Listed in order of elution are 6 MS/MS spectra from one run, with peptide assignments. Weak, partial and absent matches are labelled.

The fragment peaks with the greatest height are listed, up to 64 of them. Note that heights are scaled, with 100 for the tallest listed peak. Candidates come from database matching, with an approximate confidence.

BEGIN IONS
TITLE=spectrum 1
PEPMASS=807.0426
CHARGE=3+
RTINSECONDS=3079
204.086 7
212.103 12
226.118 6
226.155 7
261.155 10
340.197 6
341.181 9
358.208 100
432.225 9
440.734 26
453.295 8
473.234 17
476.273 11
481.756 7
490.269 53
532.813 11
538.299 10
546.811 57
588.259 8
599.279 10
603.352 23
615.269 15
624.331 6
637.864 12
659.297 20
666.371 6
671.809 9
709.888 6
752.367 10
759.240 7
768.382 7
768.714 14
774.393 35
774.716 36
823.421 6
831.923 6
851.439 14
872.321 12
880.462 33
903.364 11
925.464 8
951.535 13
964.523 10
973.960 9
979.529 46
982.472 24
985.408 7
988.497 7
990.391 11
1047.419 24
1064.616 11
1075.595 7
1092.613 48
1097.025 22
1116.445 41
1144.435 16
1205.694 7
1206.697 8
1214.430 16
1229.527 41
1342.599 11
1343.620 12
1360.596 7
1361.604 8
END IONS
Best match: none found
Observed mass: 2418.106 Da

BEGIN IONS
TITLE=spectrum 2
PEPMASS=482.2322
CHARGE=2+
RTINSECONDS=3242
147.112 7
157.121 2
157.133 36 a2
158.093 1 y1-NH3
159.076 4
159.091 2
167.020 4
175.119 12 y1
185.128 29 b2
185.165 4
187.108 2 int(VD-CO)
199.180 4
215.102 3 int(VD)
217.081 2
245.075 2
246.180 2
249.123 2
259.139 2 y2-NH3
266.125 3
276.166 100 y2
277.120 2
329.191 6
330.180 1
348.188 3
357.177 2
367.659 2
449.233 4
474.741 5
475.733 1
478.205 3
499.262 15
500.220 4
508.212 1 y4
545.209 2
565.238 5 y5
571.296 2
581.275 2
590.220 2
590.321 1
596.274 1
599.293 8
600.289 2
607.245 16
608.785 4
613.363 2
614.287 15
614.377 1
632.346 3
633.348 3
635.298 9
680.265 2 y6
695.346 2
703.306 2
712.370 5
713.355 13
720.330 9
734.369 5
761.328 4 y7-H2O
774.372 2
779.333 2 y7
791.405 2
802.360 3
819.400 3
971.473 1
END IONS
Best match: ALVDGPC(diox)TR
Confidence in the match: good, 85%
Mods: dioxidation on C7 | Precursor error: +0.7 ppm | Observed mass: 962.450 Da

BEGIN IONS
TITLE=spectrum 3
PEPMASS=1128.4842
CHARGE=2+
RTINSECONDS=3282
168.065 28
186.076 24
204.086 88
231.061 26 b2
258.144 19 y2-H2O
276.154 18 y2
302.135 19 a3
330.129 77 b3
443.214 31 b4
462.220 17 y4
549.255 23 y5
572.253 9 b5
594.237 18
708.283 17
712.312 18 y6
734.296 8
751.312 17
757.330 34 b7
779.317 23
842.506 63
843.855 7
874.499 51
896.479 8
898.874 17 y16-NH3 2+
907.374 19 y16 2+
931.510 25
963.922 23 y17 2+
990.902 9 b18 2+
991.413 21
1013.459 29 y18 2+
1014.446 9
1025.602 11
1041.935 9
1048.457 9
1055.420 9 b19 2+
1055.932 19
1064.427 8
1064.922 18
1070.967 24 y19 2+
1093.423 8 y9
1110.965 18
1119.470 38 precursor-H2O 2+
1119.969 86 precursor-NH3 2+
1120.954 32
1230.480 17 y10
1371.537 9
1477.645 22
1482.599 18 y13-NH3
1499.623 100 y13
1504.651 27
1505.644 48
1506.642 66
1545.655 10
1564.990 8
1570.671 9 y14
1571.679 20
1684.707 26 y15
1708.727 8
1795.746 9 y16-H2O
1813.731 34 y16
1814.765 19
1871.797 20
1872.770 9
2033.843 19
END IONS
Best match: DDVIENAPTAHTEEYSGEEK + a sodium ion in place of a proton (+21.982 Da) (site open)
Confidence in the match: good, 90%
Observed mass: 2254.954 Da

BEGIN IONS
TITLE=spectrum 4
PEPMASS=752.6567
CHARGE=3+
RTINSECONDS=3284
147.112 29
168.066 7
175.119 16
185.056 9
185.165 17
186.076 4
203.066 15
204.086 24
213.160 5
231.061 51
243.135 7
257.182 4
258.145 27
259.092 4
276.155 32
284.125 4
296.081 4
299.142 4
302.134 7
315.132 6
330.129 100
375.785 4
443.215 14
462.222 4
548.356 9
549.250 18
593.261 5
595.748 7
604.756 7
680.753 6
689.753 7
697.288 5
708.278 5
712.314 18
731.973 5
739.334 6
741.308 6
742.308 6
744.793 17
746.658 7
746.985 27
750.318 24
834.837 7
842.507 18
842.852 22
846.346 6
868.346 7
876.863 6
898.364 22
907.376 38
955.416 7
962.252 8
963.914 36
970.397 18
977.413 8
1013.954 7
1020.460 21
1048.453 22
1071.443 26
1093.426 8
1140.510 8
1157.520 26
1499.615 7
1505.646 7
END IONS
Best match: no confident match
Observed mass: 2254.948 Da

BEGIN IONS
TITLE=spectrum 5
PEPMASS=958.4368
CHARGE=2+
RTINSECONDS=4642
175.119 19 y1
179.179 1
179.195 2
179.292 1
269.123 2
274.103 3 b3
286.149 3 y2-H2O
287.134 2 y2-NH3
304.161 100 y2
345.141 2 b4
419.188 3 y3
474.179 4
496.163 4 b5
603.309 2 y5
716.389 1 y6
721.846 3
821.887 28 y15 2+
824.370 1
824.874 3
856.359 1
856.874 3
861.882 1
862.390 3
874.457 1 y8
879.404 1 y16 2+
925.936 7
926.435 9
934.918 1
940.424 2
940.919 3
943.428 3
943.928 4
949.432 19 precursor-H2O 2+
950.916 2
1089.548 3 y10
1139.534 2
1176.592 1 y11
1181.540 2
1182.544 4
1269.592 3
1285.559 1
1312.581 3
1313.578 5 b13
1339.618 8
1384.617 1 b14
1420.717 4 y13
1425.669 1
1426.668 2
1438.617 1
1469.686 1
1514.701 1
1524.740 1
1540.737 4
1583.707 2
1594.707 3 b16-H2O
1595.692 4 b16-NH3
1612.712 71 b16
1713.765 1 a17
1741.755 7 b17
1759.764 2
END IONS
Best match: ASDAEIMSSQSALALDER with a sodium ion in place of a proton (+21.982 Da); the site is not settled
Confidence in the match: good, 90%
Observed mass: 1914.859 Da

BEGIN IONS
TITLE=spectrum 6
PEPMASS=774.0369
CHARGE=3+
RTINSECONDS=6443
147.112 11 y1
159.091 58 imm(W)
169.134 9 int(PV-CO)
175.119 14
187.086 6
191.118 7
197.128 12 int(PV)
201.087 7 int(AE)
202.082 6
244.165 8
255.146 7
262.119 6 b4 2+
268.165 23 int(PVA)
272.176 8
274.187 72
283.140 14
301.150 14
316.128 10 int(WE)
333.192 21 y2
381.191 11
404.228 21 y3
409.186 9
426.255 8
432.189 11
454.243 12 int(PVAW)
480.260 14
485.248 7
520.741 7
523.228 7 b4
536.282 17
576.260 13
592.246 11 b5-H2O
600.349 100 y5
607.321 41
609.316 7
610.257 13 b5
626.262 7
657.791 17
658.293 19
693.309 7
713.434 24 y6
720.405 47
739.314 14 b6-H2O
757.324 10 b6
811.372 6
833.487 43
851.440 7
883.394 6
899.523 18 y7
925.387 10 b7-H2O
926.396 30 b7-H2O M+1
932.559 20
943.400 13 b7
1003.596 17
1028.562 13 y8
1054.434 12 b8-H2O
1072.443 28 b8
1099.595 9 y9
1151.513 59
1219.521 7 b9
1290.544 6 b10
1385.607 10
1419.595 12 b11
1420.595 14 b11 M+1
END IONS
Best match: EQQHSFWEFAEWIPVAWK with an M+2 precursor
Confidence in the match: good, 90%
Mods: none | Observed mass: 2319.089 Da (M+2 peak)

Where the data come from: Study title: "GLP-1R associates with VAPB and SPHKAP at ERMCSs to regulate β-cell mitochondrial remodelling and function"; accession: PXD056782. The sample material stems from Rattus norvegicus. The study asks how the activated GLP-1 receptor in pancreatic beta cells links to mitochondrial remodelling. Anti-FLAG co-immunoprecipitates from rat INS-1 832/3 cells stably expressing SNAP/FLAG-tagged human GLP-1R were analysed by label-free LC-MS/MS to define receptor interactors under vehicle versus brief agonist stimulation. Experimental condition: material: beta cell line (insulinoma cells); extract: anti-FLAG co-immunoprecipitate, on-bead tryptic digest. Enzyme: trypsin. Which instrument and fragmentation? Q Exactive and HCD.